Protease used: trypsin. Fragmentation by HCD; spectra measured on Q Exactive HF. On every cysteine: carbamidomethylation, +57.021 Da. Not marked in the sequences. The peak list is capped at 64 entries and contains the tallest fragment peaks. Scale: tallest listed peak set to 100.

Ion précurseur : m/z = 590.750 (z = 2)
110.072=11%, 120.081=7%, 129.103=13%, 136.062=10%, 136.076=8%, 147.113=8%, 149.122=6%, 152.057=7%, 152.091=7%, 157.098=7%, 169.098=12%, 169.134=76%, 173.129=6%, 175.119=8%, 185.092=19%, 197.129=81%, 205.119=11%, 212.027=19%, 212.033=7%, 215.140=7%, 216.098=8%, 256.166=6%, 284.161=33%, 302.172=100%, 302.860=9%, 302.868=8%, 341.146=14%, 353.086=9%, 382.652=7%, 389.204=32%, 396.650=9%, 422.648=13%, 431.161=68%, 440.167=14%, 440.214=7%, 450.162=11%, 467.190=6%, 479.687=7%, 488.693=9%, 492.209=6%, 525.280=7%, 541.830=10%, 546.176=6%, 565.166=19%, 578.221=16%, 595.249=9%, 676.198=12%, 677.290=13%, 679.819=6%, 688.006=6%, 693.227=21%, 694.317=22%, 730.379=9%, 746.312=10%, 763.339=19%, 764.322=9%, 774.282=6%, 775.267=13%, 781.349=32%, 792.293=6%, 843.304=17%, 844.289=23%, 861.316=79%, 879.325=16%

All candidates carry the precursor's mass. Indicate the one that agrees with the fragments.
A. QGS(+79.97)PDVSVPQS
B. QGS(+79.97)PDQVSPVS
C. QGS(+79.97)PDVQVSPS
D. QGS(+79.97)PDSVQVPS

Best fit: B

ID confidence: 0.99
Assigned peaks: 205.119: y(2); 284.161: y(3)-H2O; 302.172: y(3); 341.146: int(PDQ); 353.086: b(3); 389.204: y(4); 440.214: int(PDQV); 467.190: b(5)-H3PO4; 565.166: b(5); 595.249: b(6)-H3PO4; 676.198: b(6)-NH3; 693.227: b(6); 694.317: b(7)-H3PO4; 774.282: b(7)-H2O; 775.267: b(7)-NH3; 781.349: b(8)-H3PO4; 792.293: b(7); 861.316: b(8)-H2O; 879.325: b(8)